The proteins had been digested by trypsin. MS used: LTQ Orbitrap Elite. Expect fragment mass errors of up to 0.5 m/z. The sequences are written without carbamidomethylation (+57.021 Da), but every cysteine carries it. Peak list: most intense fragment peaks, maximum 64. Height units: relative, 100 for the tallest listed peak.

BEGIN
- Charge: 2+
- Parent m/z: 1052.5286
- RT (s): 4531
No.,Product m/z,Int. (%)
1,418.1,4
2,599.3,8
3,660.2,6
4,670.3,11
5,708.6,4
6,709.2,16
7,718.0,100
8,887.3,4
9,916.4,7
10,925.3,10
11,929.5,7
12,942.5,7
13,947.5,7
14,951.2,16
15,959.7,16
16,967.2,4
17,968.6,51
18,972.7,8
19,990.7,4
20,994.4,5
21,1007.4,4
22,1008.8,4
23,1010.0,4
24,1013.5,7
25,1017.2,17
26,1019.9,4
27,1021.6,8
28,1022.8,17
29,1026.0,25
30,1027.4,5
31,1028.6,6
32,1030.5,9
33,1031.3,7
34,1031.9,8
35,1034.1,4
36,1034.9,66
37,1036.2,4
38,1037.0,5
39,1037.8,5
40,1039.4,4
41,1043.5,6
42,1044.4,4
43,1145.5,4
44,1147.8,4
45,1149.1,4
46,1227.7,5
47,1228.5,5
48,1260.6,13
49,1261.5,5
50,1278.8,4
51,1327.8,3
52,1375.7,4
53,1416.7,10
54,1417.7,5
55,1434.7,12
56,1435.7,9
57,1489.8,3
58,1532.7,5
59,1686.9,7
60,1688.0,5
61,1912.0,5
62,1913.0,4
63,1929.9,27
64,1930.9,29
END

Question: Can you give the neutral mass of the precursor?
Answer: Evaluating 2 × (m/z − 1.00728) gives 2103.043 Da.

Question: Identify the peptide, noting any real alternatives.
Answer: APSWIDTGLSEMRLEKDR, near certain, 99%

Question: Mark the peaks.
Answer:
y12(2+): 718.0
y16(2+): 968.6
b17 13C: 1930.9
b17: 1929.9
y17(2+): 1017.2
y16-H2O(2+): 959.7
a12: 1260.6
y12: 1434.7
b6: 670.3
y15(2+): 925.3
y12-H2O or a13: 1416.7
y12 13C: 1435.7
y7: 947.5
y7-H2O: 929.5
b15: 1686.9
b10: 1028.6
precursor-H2O(2+): 1043.5
y5: 660.2
b15 13C: 1688.0
y13-NH3: 1532.7
b17-H2O: 1912.0
y3: 418.1
y9-H2O: 1145.5

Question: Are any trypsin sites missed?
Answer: The count is 2, after R13 and K16.

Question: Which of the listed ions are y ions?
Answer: y3, y5, y7, y12, y15, y16 and y17.

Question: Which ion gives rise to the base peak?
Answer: The identity of the m/z 718.0 peak is y12(2+): the last 12 residues (TGLSEMRLEKDR), charge 2+.